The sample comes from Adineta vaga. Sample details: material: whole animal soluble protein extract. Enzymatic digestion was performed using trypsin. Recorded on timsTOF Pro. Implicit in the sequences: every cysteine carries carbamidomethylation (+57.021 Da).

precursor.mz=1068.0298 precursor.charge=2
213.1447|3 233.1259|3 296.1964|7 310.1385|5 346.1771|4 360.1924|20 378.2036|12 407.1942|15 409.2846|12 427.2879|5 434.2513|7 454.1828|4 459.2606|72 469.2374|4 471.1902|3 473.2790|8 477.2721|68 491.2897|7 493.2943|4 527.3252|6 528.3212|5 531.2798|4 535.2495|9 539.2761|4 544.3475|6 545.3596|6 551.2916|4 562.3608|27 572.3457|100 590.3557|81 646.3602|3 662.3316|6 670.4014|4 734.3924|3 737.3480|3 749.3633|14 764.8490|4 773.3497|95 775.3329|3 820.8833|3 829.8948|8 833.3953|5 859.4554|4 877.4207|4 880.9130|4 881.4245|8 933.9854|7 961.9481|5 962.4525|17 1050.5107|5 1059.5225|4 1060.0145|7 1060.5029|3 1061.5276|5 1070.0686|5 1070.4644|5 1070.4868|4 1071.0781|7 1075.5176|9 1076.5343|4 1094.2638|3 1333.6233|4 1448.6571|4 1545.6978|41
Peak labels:
572.35  b5-H2O
773.35  y15^2
590.36  b5
459.26  b4-H2O
477.27  b4
1545.70  y15
562.36  a5
360.19  int(LYT-H2O)
749.36  y6
378.20  int(LYT)
1075.52  y10
829.89  y16^2
491.29  int(LYTI)
662.33  y5
961.95  y18^2
877.42  y8
859.46  b8
764.85  y15-NH3^2
1333.62  y13
1059.52  prec-NH3^2
1448.66  y14
820.88  y16-H2O^2
Rank 1: VLYTIPN[Deamidated]GSNPTGASMNLER (0.99)
Cleavages seen: 10 of 19; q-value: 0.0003; Neutral mass: 2134.045 Da; Residues the ladder does not order: V1-L2, Y3-T4, S9-N10, P11-T12, G13-A14, M16-R20